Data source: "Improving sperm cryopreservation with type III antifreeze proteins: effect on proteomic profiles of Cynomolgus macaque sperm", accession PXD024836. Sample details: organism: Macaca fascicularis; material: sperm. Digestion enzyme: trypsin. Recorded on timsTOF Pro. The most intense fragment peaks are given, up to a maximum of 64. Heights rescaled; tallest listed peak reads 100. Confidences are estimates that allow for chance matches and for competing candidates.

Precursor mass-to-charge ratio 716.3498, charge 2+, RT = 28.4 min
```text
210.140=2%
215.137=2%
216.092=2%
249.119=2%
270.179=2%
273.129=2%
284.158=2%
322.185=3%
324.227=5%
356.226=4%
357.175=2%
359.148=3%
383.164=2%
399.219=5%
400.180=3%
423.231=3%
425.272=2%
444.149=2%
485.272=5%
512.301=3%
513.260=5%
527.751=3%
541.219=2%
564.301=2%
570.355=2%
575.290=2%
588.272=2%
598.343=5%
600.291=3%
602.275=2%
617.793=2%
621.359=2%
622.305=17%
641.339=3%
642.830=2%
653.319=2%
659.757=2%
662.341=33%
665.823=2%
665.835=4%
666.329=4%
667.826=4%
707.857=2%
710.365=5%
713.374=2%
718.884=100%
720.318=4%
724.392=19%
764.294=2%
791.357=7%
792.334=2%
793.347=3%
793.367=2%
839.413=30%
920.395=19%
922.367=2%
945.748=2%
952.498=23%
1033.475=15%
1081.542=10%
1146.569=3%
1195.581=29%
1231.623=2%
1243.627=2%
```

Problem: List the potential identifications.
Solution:
- TSPLLEAC(+57.02)TFHR (almost certain, 99%)

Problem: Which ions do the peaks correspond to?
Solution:
b4 399.22
b5 512.30
y10^2 622.31
b6 641.34
y11^2 665.84
y5 720.32
y6 791.36
y7 920.40
y8 1033.48
y9 1146.57
y10 1243.63

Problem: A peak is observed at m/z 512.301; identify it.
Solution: m/z: 512.301 | Ion: b5 | Description: the first 5 residues (TSPLL), charge 1+

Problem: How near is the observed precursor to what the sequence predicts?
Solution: The m/z calculates to 716.3561, so the error is -8.8 ppm.